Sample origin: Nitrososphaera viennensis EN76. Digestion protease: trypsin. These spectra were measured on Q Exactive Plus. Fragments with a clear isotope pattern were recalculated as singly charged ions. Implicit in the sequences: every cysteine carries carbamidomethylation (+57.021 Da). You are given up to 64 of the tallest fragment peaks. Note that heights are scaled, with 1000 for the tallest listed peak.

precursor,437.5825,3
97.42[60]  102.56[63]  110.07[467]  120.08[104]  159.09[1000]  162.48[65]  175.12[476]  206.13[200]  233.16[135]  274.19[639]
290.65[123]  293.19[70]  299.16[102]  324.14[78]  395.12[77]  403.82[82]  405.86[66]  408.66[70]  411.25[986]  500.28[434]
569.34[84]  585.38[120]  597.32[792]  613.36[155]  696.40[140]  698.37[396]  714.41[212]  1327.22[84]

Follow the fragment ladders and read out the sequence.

The precursor ion at m/z 437.5825 carries charge 3+, so its neutral mass is 1309.726 Da.

y series (read from the C-terminus; start 19.018, water plus a proton):
y1 175.12: +156.10 = R
y2 274.19: +99.07 = V
y3 411.25: +137.06 = H
y4 597.32: +186.07 = W
y5 698.37: +101.05 = T
From the final y ion to the full peptide (MH+): 612.36 = a gap, left open

Series: b; read from: N-terminus; start: a proton (1.007):
b? 500.28: +499.27 = a gap, left open
b? 613.36: +113.08 = L/I
b? 714.41: +101.05 = T

So far the sequence reads [gap 499.27]LTWHVR, with masses in place of the unread parts. L is written for L/I.

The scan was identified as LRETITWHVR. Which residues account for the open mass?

Gap 499.27 -> LRET (499.275)
Whole peptide: calculated 1309.726 Da, measured 1309.726.

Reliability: 0.99
Fragment matches: {"110.07": "imm. H", "159.09": "imm. W", "175.12": "y1", "206.13": "y3 2+", "274.19": "y2", "290.65": "y4-NH3 2+", "299.16": "y4 2+", "324.14": "int. WH", "411.25": "y3", "500.28": "b4", "597.32": "y4", "613.36": "b5", "696.40": "b6-H2O", "698.37": "y5", "714.41": "b6"}